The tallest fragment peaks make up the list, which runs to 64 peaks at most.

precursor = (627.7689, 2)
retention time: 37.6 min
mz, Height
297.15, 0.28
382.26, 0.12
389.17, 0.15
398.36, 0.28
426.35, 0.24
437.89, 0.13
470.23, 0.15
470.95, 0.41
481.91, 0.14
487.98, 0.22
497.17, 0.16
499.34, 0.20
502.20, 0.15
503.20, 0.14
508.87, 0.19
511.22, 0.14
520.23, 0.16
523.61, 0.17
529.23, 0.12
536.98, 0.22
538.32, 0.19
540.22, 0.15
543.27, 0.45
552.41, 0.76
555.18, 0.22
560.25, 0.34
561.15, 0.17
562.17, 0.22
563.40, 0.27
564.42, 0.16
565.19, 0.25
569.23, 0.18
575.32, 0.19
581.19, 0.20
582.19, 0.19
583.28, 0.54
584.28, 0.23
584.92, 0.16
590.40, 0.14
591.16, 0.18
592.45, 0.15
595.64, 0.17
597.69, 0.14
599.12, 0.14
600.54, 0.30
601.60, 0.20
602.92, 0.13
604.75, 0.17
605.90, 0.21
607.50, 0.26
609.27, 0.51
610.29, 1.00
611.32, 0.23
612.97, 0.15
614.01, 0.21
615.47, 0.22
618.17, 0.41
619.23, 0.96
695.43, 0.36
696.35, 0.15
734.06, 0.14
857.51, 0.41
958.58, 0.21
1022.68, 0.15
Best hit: M[Oxidation]NPNSPSITYD - 40% / anything else - 60%
Measured neutral mass: 1253.523 Da
Fragment assignments: y2 (297.15), y3 (398.36), y4 (511.22), b5-NH3 (543.27), b5 (560.25), b5 13C (561.15), parent-H2O 2+ (619.23), y6 (695.43), y6 13C (696.35), b8 (857.51), b9 (958.58)

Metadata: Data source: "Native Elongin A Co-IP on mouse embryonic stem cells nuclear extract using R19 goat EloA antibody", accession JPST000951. The material is from Mus musculus. Conditions of this sample: strain: embryonic stem cells; material: nuclear extract; genotype: wild type; treatment: anti-Elongin A antibody pull-down; extract: co-immunoprecipitation, in-gel trypsin digest. Protease: trypsin. Instrument: LTQ Orbitrap Velos; fragmentation: CID. MS2 resolution: low (0.5 m/z tolerance).